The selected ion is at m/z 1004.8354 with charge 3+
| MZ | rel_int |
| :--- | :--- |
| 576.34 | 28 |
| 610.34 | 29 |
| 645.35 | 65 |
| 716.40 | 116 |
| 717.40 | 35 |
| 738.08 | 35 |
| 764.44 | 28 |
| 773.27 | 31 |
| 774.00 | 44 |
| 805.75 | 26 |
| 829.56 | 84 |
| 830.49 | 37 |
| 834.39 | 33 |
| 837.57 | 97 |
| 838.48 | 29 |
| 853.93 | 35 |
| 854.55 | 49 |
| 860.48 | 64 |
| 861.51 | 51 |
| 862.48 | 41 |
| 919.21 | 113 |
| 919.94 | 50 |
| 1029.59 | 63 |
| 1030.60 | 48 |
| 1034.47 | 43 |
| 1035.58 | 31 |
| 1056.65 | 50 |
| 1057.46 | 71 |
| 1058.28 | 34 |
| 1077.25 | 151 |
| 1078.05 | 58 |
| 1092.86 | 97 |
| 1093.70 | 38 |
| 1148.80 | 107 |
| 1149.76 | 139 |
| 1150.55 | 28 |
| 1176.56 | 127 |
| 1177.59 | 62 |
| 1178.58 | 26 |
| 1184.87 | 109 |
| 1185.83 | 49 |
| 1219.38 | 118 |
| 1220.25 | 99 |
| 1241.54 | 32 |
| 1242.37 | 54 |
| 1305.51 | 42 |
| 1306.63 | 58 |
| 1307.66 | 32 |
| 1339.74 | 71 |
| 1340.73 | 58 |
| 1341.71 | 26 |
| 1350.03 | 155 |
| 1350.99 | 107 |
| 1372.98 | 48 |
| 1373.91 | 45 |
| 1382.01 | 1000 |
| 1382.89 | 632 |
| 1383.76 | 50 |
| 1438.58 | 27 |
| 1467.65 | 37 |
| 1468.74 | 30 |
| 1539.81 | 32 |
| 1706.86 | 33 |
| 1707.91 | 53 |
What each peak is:
645.35: y6
716.40: y7
829.56: y8
1029.59: y10
1176.56: y11
1339.74: y12
1706.86: y16
853.93: y16++
1077.25: y20++
1219.38: y22++
1382.01: y25++
576.34: b5
860.48: b7
1306.63: b11
738.08: b13++
837.57: b15++
1092.86: b19++
1148.80: b20++
1184.87: b21++
919.21: b16++ or y17-NH3++
717.40: y7 iso1
830.49: y8 iso1
1030.60: y10 iso1
1177.59: y11 iso1
1307.66: b11 iso1
1340.73: y12 iso1
Leading candidate: HLPLDFHPMAM[Oxidation]PAAQYFEAIALQDAAK
Confidence: fair, 65%
Next best: HLPLDFHPM[Oxidation]AMPAAQYFEAIALQDAAK (speculative, 30%)
Localization is not certain.
Source protein: Thiol:disulfide interchange protein (B9G79_14560, A0A1Z3NB67) | Taxon: Bdellovibrio bacteriovorus | Precursor neutral mass: 3011.484 Da

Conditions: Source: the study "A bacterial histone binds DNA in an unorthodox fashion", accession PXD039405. Conditions of this sample: organism: Bdellovibrio bacteriovorus; material: cells; extract: sucrose gradient top fraction (soluble cytosolic proteins); method: LTQ Orbitrap Velos, CID, 120 min stepped gradient. Digested with trypsin. Fragmentation was carried out by CID. Fragment tolerance: 0.5 m/z.